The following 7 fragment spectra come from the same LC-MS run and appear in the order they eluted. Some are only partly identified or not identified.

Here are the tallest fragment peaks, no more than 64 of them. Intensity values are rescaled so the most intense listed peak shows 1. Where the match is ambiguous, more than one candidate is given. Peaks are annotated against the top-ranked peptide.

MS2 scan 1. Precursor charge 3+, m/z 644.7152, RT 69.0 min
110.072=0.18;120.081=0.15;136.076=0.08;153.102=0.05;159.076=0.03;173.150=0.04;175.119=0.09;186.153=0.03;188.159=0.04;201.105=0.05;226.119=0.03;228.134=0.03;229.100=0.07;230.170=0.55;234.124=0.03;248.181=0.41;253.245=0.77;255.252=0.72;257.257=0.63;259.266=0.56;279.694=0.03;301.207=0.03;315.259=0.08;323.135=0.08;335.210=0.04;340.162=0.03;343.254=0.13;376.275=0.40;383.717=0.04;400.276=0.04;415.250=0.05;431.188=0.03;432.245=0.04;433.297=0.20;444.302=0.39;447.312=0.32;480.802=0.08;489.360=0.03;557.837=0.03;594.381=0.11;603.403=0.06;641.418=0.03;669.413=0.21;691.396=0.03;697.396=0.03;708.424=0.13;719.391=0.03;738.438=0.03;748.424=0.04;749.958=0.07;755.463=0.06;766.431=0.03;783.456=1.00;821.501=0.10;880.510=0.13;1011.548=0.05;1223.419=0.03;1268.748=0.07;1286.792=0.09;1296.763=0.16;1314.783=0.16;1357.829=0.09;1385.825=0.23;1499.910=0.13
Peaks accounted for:
- y1, 376.275
- y2, 447.312
- y3, 594.381
- y4, 708.424
- y5, 821.501
- b1, 343.254
- b2, 444.302
- b4, 669.413
- b5, 783.456
- b6, 880.510
- b7, 1011.548
- y4-NH3, 691.396
- b5-NH3, 766.431
- a1, 315.259
- a4, 641.418
- a5, 755.463
- int. PQN, 340.162
- imm(F), 120.081
- cleaved tag, 230.170
Interpretation: (tmt)-ITPQNPMVINFAK(tmt) at M+1 [confident, 99%]
Modifications: a TMT 6/10/11-plex tag on the N-terminus and a TMT 6/10/11-plex tag on K13

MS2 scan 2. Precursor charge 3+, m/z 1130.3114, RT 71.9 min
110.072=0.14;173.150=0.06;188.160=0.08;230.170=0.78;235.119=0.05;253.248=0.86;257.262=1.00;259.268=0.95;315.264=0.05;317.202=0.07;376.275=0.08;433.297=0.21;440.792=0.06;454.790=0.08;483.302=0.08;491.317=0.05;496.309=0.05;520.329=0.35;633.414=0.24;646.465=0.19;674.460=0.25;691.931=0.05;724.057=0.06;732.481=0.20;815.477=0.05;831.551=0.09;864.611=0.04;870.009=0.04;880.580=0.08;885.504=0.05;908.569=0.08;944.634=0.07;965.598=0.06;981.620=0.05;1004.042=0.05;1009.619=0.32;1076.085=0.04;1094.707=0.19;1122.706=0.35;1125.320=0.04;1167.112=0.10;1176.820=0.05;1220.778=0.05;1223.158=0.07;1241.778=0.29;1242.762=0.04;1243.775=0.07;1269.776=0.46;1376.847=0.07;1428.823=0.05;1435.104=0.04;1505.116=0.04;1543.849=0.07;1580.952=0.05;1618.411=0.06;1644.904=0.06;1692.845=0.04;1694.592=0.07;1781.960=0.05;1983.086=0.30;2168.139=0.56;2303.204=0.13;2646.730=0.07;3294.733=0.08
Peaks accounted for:
- y1, 376.275
- y2, 433.297
- y3, 520.329
- y4, 633.414
- y5, 732.481
- y6, 831.551
- y7, 944.634
- y9, 1220.778
- y11, 1428.823
- y12, 1543.849
- y13, 1644.904
- y14, 1781.960
- y16++, 1004.042
- b1, 317.202
- b2, 674.460
- b4, 908.569
- b4++, 454.790
- b5, 1009.619
- b6, 1122.706
- b7, 1269.776
- b8++, 691.931
- b17++, 1223.158
- b5-H2O++, 496.309
- a2, 646.465
- a4, 880.580
- a5, 981.620
- a6, 1094.707
- a7, 1241.778
- imm(H), 110.072
- cleaved tag, 230.170
Interpretation: (tmt)-SK(tmt)PHTIFLPQHTDADYILVVLSGK(tmt) + a sodium ion in place of a proton (+21.982 Da) (site open) [probable, 90%]

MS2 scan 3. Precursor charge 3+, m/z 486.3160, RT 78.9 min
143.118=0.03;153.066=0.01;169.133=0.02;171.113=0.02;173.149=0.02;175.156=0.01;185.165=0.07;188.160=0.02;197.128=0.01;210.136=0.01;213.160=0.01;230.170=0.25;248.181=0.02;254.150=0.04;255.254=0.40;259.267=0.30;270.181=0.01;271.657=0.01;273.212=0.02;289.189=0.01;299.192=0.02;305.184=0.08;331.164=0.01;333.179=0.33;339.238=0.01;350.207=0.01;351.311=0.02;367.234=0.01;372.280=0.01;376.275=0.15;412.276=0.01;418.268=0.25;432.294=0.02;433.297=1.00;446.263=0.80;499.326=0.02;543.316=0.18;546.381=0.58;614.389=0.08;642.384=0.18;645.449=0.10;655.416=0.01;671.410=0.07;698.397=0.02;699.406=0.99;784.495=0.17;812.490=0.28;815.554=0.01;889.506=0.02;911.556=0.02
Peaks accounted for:
- y1, 376.275
- y2, 433.297
- y3, 546.381
- y4, 645.449
- y6, 815.554
- b1, 333.179
- b2, 446.263
- b3, 543.316
- b4, 642.384
- b5, 699.406
- b6, 812.490
- b7, 911.556
- a1, 305.184
- a2, 418.268
- a4, 614.389
- a5, 671.410
- a6, 784.495
- int. GL-CO, 143.118
- int. PV-CO, 169.133
- int. GL, 171.113
- int. LV-CO, 185.165
- int. PV, 197.128
- int. LV, 213.160
- int. PVG, 254.150
- int. VGL, 270.181
- int. IPVG, 367.234
- cleaved tag, 230.170
Interpretation: [+229.1629]-CIPVGLVIGK[+229.1629] [probable, 90%]

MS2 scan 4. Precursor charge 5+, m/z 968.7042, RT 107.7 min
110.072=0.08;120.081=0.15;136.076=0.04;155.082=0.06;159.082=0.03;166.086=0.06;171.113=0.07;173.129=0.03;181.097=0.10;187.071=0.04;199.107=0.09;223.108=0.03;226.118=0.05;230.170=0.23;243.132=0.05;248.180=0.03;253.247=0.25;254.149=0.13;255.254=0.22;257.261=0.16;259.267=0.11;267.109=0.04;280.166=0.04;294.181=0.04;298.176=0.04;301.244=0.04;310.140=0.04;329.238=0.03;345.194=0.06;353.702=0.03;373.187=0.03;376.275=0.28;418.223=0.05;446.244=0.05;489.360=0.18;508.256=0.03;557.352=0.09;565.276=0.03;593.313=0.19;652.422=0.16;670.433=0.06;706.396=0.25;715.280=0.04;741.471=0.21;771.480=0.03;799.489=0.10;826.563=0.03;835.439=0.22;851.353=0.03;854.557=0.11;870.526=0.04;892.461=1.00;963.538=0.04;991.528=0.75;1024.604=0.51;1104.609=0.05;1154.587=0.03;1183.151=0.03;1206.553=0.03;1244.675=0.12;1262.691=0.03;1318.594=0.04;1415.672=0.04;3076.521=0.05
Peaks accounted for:
- y1, 376.275
- y2, 489.360
- y3, 652.422
- y4, 799.489
- y5, 870.526
- y7, 1024.604
- b1, 345.194
- b2, 446.244
- b3, 593.313
- b4, 706.396
- b5, 835.439
- b6, 892.461
- b7, 991.528
- b8, 1104.609
- b10, 1262.691
- b10-H2O, 1244.675
- a7, 963.538
- int. PG, 155.082
- int. LG, 171.113
- int. PT-H2O, 181.097
- int. EG, 187.071
- int. PT, 199.107
- int. PGA, 226.118
- int. LE, 243.132
- int. HE, 267.109
- int. SLP-H2O, 280.166
- int. SLP, 298.176
- int. PGAF, 373.187
- imm(H), 110.072
- imm(F), 120.081
- imm(Y), 136.076
- cleaved tag, 230.170
Interpretation: (tmt)-DTFLEGVLASLPTLGAGESAFNIHFEWDHEMGIPGAFYIK(tmt) at M+1 [probable, 85%]; else (tmt)-DTFLEGVLASLPTLGAGESAFN(deam)IHFEWDHEMGIPGAFYIK(tmt) [unlikely, 5%]
Modifications: a TMT 6/10/11-plex tag on the N-terminus and a TMT 6/10/11-plex tag on K40

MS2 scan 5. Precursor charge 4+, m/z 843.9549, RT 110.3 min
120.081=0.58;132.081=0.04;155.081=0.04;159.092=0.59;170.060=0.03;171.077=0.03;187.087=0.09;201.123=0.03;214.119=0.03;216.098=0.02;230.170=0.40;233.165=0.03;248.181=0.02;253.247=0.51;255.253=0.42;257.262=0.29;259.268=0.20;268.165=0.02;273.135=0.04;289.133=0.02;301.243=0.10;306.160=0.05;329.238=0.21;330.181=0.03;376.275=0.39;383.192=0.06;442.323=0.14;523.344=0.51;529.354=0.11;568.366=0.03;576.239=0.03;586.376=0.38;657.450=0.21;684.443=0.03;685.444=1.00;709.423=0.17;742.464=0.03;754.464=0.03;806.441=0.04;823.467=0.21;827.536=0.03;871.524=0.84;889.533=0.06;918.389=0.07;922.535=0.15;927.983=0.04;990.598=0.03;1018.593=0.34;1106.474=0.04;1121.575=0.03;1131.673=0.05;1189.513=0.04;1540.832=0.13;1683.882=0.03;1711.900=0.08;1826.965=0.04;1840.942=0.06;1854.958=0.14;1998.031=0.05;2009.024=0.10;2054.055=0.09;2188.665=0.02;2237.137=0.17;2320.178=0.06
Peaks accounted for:
- y1, 376.275
- y2, 523.344
- y3, 709.423
- y4, 823.467
- y5, 922.535
- y14, 1840.942
- y17, 2054.055
- y19++, 1121.575
- b1, 329.238
- b2, 442.323
- b3, 529.354
- b4, 586.376
- b5, 685.444
- b6, 871.524
- b7, 1018.593
- b8, 1131.673
- b14, 1683.882
- b16, 1854.958
- b18, 2009.024
- b20, 2237.137
- y4-NH3, 806.441
- b4-H2O, 568.366
- b21-H2O, 2320.178
- a1, 301.243
- a5, 657.450
- a7, 990.598
- a16, 1826.965
- int. PG, 155.081
- int. LS, 201.123
- int. VN, 214.119
- int. TGG, 216.098
- int. PGI, 268.165
- int. PGID, 383.192
- imm(F), 120.081
- imm(W), 159.092
- cleaved tag, 230.170
Interpretation: (tmt)-VLSGVWFLSTGGVEGNPGIDTIVNWFK(tmt) with a sodium ion in place of a proton (+21.982 Da); the site is not settled [probable, 90%]

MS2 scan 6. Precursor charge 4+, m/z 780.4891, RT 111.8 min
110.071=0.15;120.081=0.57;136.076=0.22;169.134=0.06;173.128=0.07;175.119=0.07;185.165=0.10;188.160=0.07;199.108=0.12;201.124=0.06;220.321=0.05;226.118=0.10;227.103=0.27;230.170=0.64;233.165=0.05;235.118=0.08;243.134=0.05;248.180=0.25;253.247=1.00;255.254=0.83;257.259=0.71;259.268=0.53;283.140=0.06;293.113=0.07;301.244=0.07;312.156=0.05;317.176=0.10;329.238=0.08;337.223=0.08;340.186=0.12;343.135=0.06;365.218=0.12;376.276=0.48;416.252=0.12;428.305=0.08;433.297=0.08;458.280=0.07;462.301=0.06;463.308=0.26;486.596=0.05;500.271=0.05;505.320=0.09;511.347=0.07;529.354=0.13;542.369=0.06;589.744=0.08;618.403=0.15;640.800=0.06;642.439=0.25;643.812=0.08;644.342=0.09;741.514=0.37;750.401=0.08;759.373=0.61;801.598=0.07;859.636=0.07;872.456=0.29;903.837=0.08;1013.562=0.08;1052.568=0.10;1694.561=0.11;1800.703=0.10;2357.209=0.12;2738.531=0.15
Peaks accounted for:
- y1, 376.276
- y2, 505.320
- y3, 618.403
- b1, 329.238
- b2, 428.305
- b3, 529.354
- b4, 642.439
- b5, 741.514
- b3-H2O, 511.347
- a1, 301.244
- int. PPGI, 365.218
- imm(F), 120.081
- cleaved tag, 230.170
Interpretation: (tmt)-VVTIVPPGIPPAIVFILTSNGAILEK(tmt) at M+2 [likely, 80%]; else (tmt)-VVTIVPPGIPPAIVFILTSN(deam)GAILEK(tmt) at M+1 [unlikely, 10%]

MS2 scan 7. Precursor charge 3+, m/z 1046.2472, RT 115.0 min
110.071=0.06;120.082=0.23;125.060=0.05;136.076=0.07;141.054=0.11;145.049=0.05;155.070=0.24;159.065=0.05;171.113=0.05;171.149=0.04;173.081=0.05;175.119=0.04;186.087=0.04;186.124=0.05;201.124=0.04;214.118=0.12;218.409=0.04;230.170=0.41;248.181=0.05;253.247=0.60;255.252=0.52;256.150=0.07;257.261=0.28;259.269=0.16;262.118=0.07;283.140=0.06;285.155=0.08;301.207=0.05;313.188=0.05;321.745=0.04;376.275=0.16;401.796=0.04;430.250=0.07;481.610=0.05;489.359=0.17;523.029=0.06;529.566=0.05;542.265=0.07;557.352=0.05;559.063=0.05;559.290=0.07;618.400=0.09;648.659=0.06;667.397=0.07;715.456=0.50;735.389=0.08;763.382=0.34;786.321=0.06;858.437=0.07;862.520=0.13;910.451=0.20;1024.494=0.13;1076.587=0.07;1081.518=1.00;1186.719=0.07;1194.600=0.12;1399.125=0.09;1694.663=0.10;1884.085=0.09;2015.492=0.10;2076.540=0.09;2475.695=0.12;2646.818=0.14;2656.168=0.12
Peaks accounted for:
- y1, 376.275
- y2, 489.359
- y3, 618.400
- y4, 715.456
- y5, 862.520
- b1, 301.207
- b2, 430.250
- b3, 559.290
- b5, 763.382
- b6, 910.451
- b7, 1024.494
- b8, 1081.518
- b9, 1194.600
- a5, 735.389
- int. NGL, 285.155
- int. VNV, 313.188
- imm(F), 120.082
- cleaved tag, 230.170
Interpretation: (tmt)-AEEGFFNGLVNVVANVLGDVFPELK(tmt) at M+1 [probable, 90%]
Modifications: a TMT 6/10/11-plex tag on the N-terminus and a TMT 6/10/11-plex tag on K25

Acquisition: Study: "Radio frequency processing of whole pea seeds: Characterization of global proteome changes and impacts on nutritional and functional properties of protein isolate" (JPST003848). The sample was obtained from Lathyrus oleraceus subsp. oleraceus. Sample details: material: seed protein isolate. The proteins were cleaved with trypsin. Data acquired on Q Exactive.